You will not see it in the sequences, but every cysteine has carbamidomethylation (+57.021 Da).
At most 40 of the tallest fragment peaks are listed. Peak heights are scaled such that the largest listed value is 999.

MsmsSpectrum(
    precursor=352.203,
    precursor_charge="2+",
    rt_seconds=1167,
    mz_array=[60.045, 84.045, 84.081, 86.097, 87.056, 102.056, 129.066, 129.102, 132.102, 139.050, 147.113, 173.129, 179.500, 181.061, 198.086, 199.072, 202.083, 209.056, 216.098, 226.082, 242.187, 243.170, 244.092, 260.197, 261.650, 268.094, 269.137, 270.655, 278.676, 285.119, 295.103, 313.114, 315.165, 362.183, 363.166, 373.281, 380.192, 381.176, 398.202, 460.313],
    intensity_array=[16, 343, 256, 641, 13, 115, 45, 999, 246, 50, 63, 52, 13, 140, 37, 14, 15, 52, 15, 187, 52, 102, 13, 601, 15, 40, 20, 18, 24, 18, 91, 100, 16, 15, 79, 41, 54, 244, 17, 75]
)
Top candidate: ADGSIIK
Confidence: probable
Other contenders: nothing close
Modified residues: none; Calculated mass: 702.3912 Da; Bonds covered: 4 of 6; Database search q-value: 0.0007; Measured neutral mass: 702.391 Da
Assigned peaks: 147.113 = y1+, 260.197 = y2+, 373.281 = y3+, 460.313 = y4+, 244.092 = b3+, 129.102 = y1-H2O+, 242.187 = y2-H2O+, 243.170 = y2-NH3+, 226.082 = b3-H2O+, 313.114 = b4-H2O+, 216.098 = a3+, 60.045 = imm. S, 84.081 = imm. K-NH3, 86.097 = imm. L/I

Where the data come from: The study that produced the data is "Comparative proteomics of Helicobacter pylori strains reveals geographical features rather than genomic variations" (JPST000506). Conditions of this sample: organism: Helicobacter pylori. Proteins were subjected to digestion with trypsin.